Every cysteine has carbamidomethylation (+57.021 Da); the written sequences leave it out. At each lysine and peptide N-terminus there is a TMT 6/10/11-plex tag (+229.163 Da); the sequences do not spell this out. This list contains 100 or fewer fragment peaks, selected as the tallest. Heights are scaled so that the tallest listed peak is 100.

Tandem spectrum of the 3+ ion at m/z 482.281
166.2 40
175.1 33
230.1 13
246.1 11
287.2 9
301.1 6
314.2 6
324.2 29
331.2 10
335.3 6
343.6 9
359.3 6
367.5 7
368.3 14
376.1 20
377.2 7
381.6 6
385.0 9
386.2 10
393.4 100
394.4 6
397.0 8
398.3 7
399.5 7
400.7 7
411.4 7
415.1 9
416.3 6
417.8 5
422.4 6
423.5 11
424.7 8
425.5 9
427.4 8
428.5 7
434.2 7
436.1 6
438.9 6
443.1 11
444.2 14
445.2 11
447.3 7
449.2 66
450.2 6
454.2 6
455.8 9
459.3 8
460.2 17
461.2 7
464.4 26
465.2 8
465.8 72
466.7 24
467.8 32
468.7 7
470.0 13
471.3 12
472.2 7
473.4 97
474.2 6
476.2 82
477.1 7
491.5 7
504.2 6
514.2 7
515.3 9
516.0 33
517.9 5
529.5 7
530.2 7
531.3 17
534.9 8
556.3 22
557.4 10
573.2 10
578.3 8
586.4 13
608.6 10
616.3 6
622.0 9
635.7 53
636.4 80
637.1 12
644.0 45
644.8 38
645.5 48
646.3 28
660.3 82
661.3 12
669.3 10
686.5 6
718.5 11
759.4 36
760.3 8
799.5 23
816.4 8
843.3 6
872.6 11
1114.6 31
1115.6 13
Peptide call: ETAEVLLERR
Assignment confidence: 99%
Not ruled out: none in contention
Modified residues: only the fixed ones
Chemical formula: C59[13C]4H110N17[15N]O20
Intensity explained: 37%
Protein match: 3-hydroxyisobutyryl-CoA hydrolase, mitochondrial (Hibch, Q5XIE6)
Protein's organism: Rattus norvegicus
Termini: one end was not made by the enzyme
Order not shown by the fragments: T2-A3, L7-E8
Explained peaks: 166.2 [y2²⁺] | 175.1 [y1] | 287.2 [y4²⁺] | 314.2 [y2-NH3] | 331.2 [y2] | 343.6 [y5²⁺] | 359.3 [b1] | 393.4 [y6²⁺] | 460.2 [y3 or b2] | 476.2 [parent-H2O³⁺] | 531.3 [b3] | 556.3 [y4-NH3] | 557.4 [y4-NH3 iso1] | 573.2 [y4] | 636.4 [b9²⁺] | 660.3 [b4] | 661.3 [b4 iso1] | 669.3 [y5-NH3] | 686.5 [y5] | 759.4 [b5] | 760.3 [b5 iso1] | 872.6 [b6] | 1114.6 [b8] | 1115.6 [b8 iso1]

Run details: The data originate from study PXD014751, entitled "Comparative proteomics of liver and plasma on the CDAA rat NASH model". Organism of origin: Rattus norvegicus. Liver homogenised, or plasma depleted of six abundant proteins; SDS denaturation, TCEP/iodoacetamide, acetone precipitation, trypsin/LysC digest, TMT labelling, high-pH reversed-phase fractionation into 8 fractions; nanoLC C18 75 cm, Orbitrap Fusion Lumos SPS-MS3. Recorded for this sample: strain: Han Wistar (RjHan:WI); time: 12 weeks on diet; diet: CDAA and CSAA animals mixed in one TMT plex. Digestion of the proteins employed trypsin. Instrument used: Orbitrap Fusion Lumos. Fragmentation used: CID. Fragments were measured at unit resolution, so match them within 0.5 m/z.